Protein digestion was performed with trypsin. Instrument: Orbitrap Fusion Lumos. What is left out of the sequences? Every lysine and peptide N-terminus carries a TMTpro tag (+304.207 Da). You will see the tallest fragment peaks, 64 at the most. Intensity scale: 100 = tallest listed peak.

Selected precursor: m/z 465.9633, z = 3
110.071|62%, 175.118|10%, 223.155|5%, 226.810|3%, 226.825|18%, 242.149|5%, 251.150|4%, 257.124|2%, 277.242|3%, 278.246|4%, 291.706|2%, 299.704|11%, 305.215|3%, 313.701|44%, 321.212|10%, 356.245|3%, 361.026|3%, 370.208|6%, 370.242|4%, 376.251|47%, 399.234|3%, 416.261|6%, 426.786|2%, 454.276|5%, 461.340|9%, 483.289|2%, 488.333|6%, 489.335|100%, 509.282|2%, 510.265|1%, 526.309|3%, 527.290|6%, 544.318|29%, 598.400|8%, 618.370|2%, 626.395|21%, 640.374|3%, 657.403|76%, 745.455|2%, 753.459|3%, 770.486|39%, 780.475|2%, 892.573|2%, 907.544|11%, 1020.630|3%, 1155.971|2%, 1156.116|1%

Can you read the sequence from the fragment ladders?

The precursor at m/z 465.9633, charge 3+, has a neutral mass of 1394.868 Da.

y ladder (C-terminus first), start = water + proton (19.018):
y1 175.118: +156.100 = R
y3 416.261: +241.143 = a gap (could be L/I + Q, in either order)
y4 544.318: +128.057 = Q
y5 657.403: +113.085 = L/I
y6 770.486: +113.083 = L/I
y7 907.544: +137.058 = H
y8 1020.630: +113.086 = L/I
Gap from the last y ion to MH+: 375.25 = A with the terminal +304.21

Series: b; read from: N-terminus; start: a proton (1.007):
b1 376.251: +375.244 = A with the terminal +304.21
b2 489.335: +113.084 = L/I
b3 626.395: +137.060 = H

Putting the steps together: ALHLLQ[241.143]R. This is not a full sequence. Mass does not tell L from I, so L stands for either.

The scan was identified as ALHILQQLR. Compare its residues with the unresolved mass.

QL accounts for the 241.143 gap (calc. 241.143).
Total: 1394.868 Da calculated, 1394.868 Da from the precursor.

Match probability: 99%
Interpreted peaks: 489.335 -> b2; 657.403 -> y5; 110.071 -> immonium H; 376.251 -> b1; 313.701 -> b3++; 770.486 -> y6; 544.318 -> y4; 626.395 -> b3; 907.544 -> y7; 175.118 -> y1; 461.340 -> a2; 598.400 -> a3; 416.261 -> y3; 527.290 -> y4-NH3; 370.208 -> internal LQQ; 454.276 -> y7++; 242.149 -> internal LQ; 223.155 -> internal LH-CO; 370.242 -> b4++; 251.150 -> internal LH; 305.215 -> tag ion; 526.309 -> y4-H2O; 640.374 -> y5-NH3; 399.234 -> y3-NH3; 753.459 -> y6-NH3; 1020.630 -> y8; 426.786 -> b5++; 483.289 -> internal ILQQ; 257.124 -> internal QQ